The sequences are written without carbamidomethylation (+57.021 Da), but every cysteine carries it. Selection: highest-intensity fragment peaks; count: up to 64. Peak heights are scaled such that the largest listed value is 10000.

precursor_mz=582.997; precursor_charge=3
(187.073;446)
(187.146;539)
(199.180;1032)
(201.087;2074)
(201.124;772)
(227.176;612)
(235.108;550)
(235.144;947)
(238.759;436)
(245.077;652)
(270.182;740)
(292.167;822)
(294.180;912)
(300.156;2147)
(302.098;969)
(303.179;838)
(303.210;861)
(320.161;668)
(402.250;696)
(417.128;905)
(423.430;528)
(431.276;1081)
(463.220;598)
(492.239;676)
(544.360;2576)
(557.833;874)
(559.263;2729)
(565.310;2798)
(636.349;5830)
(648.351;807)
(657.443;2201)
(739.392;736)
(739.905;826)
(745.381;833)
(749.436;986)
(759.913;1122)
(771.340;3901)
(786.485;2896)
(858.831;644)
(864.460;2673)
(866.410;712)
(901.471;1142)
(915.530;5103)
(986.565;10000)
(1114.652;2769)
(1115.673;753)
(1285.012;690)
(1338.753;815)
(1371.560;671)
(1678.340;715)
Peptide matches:
* AVVAEYKAEELIQKR, near certain, 99%
Monoisotopic mass: 1745.9676 Da; Share of listed intensity explained: 42%; Bonds covered: 9 of 14; From protein: Prohibitin (LMXM_16_1610, E9AQX4); Organism: Leishmania mexicana; Residues the ladder does not order: A1-V3, A4-Y6, K14-R15
What each peak is:
m/z 270.182: b3+
m/z 300.156: int(VAE)
m/z 303.210: y2+
m/z 431.276: y3+
m/z 463.220: int(VAEY)
m/z 544.360: y4+
m/z 557.833: y9++
m/z 657.443: y5+
m/z 786.485: y6+
m/z 915.530: y7+
m/z 986.565: y8+
m/z 1114.652: y9+
Looks chimeric with: DGEDIAYLNR (2+, m/z 583.28): b3+ 302.098, y3+ 402.250, b4+ 417.128, y4+ 565.310, y5+ 636.349, y6+ 749.436, y7+ 864.460

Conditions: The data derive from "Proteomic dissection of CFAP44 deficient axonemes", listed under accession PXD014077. Sampled organism(s): Leishmania mexicana MHOM/GT/2001/U1103. Experimental condition: strain: MHOM/GT/2001/U1103 Cas9 T7; material: flagellar skeletons (axonemes) of promastigotes; genotype: parental (Cas9 T7); extract: detergent- and salt-insoluble flagellar skeleton fraction. The protein sample was treated with trypsin for digestion. Peptides were fragmented with HCD and the spectra were recorded on Q Exactive.